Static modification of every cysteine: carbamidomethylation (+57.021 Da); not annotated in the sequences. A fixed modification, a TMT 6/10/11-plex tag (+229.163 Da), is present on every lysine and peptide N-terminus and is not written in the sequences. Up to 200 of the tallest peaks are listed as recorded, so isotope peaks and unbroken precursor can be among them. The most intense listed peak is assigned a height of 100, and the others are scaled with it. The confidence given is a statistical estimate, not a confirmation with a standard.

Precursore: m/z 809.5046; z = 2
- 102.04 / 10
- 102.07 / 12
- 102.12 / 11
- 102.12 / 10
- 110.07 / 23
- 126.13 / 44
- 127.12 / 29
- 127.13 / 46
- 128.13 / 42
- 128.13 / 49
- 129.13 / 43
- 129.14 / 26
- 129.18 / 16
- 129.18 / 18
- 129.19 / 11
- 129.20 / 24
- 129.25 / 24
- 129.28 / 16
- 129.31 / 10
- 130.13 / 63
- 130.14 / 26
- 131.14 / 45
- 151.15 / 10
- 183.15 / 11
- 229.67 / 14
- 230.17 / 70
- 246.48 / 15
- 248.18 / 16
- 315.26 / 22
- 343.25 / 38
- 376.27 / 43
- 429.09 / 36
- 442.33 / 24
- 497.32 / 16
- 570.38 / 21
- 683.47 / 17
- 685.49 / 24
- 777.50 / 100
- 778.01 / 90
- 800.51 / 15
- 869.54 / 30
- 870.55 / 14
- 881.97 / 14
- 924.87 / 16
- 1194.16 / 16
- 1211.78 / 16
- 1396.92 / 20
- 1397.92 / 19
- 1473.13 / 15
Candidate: LVQLADM[Oxidation]LLK
Est. probability: 0.99
Mods: oxidation on M7; Calculated mass: 1616.9941 Da; Backbone bonds with an ion: 6 of 9; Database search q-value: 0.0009; Source protein: Myb-binding protein 1A (Mybbp1a, O35821); Protein positions: 543-552; Order not shown by the fragments: A5-D6, M7-L9
Interpreted peaks: 126.13 (reporter), 127.12 (reporter), 127.13 (reporter), 128.13 (reporter), 128.13 (reporter), 129.13 (reporter), 129.14 (reporter), 130.13 (reporter), 130.14 (reporter), 131.14 (reporter), 230.17 (cleaved tag), 315.26 (a1), 343.25 (b1), 376.27 (y1), 442.33 (b2), 570.38 (b3), 683.47 (b4), 685.49 (y4-CH4SO), 777.50 (precursor-CH4SO²⁺), 778.01 (precursor-CH4SO²⁺ M+1), 800.51 (precursor-H2O²⁺), 869.54 (b6), 870.55 (b6 M+1)

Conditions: Source species: Rattus norvegicus. Conditions of this sample: strain: INS-1E; material: cell lysate; medium: Krebs-Ringer bicarbonate HEPES buffer; multiplexed conditions: high glucose 16.7 mM and low glucose 2.5 mM at 5, 30 and 60 min. Cleaved with trypsin. Instrument = LTQ Orbitrap Elite.